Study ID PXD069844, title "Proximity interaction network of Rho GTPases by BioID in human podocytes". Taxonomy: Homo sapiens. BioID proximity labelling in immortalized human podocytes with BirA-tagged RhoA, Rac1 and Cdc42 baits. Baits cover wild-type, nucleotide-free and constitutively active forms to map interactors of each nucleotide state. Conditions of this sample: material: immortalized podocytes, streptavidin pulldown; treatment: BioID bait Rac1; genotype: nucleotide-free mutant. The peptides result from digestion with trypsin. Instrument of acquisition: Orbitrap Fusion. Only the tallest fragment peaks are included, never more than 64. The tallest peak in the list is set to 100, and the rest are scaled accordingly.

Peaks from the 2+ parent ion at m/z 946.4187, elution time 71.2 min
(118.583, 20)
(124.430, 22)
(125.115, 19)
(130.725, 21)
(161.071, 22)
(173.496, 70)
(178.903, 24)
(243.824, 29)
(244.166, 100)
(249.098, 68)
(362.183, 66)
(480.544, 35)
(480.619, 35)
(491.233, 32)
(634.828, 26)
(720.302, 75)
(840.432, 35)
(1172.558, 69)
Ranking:
1. (-17.03)-QHLENDPGSNEDTDIPK | high, 90%
Mass error: -0.2 ppm | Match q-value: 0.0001 | Protein match: Thioredoxin-like protein 1 (TXNL1, O43396) | Residues: 105-121 | Protein's organism: Homo sapiens | Residues the ladder does not order: Q1-H2, N5-D6, P7-I15, P16-K17
Interpreted peaks: y2 at 244.17, b6 at 720.30, y11 at 1172.56, b2 at 249.10, b3 at 362.18, b4 at 491.23